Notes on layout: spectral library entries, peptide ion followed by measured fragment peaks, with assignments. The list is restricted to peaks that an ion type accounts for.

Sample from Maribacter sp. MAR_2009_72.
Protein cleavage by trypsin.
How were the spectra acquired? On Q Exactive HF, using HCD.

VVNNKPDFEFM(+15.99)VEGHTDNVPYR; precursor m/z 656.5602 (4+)
199.145 36 b2
338.182 33 y2
435.234 100 y3
585.275 27 y10-H2O(2+)
648.351 56 y5
717.326 32 y12(2+)
763.363 39 y6
846.378 35 y14-H2O(2+)
864.418 54 y7
1001.471 28 y8
1002.956 42 y17-CH4SO(2+)
1034.955 73 y17(2+)
1045.464 29 b18(2+)
1058.499 56 y9
1187.537 44 y10
ID confidence: very strong, 99%

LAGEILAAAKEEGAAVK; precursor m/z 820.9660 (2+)
129.102 20 y1-H2O
130.086 17 y1-NH3
147.113 31 y1
157.134 13 a2
185.129 21 b2
187.072 12 internal GE
199.181 21 internal IL-CO
214.155 16 a3
227.176 9 internal IL
242.149 23 b3
246.181 18 y2
258.109 21 internal AGE
300.155 24 internal GEI
317.218 11 y3
343.198 21 a4
371.192 79 b4
445.277 20 y5
456.281 25 a5
466.266 9 b5-H2O
484.277 47 b5
579.333 18 y12(2+)
597.364 12 b6
635.873 15 y13(2+)
668.400 11 b7
685.353 10 y7-H2O
703.362 18 y7
728.902 30 y15(2+)
764.424 15 y16(2+)
831.454 31 y8
902.493 42 y9
973.531 70 y10
1044.568 100 y11
1157.653 81 y12
1270.738 21 y13
ID confidence: very strong, 99%

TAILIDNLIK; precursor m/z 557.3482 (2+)
84.081 8 immonium K-NH3
86.097 100 immonium L/I
87.056 3 immonium N
129.102 12 y1-H2O
130.087 4 y1-NH3
145.097 27 a2
147.113 8 y1
157.133 5 internal AI-CO
173.092 31 b2
185.129 2 internal AI
199.181 15 internal IL-CO
200.140 2 internal NL-CO
227.176 9 internal IL
228.134 4 internal NL
230.078 3 internal DN
260.198 4 y2
268.166 2 b3-H2O
286.176 15 b3
341.220 2 internal NLI
343.161 9 internal IDN
373.282 2 y3
399.260 2 b4
456.245 10 internal LIDN
487.325 6 y4
602.351 10 y5
715.435 28 y6
828.519 23 y7
941.601 8 y8
ID confidence: very strong, 99%